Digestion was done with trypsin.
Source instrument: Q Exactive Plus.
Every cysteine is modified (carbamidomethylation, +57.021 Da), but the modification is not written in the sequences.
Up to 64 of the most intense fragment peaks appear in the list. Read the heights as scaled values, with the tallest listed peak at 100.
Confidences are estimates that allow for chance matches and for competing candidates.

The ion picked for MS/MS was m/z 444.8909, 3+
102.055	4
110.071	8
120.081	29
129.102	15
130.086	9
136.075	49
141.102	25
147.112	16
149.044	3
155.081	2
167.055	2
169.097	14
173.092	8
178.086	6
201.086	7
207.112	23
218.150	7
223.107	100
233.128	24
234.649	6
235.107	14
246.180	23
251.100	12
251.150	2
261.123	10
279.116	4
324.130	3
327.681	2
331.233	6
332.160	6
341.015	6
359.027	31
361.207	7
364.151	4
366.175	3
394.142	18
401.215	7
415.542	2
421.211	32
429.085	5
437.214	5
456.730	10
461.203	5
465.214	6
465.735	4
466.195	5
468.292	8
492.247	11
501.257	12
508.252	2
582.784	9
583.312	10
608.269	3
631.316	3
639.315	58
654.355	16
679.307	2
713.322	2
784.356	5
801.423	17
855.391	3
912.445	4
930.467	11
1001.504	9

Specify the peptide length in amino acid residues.
12 residues long.

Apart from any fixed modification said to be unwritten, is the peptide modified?
No reportable modification.

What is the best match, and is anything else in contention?
1. APYAEFADHLAK: 99%

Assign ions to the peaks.
mz,ion
147.112,y1
218.150,y2
331.233,y3
468.292,y4
234.649,y4 2+
654.355,y6
327.681,y6 2+
801.423,y7
401.215,y7 2+
930.467,y8
465.735,y8 2+
1001.504,y9
501.257,y9 2+
582.784,y10 2+
631.316,y11 2+
421.211,y11 3+
169.097,b2
332.160,b3
679.307,b6
129.102,y1-H2O
130.086,y1-NH3
456.730,y8-H2O 2+
492.247,y9-H2O 2+
141.102,a2
173.092,AE-CO internal
201.086,AE internal
207.112,YA-CO internal
233.128,PY-CO internal
235.107,YA internal
251.150,HL internal
261.123,PY internal
324.130,ADH internal
364.151,YAE internal
366.175,DHL internal
437.214,ADHL internal
461.203,PYAE internal
608.269,PYAEF internal
102.055,imm(E)
110.071,imm(H)
120.081,imm(F)
136.075,imm(Y)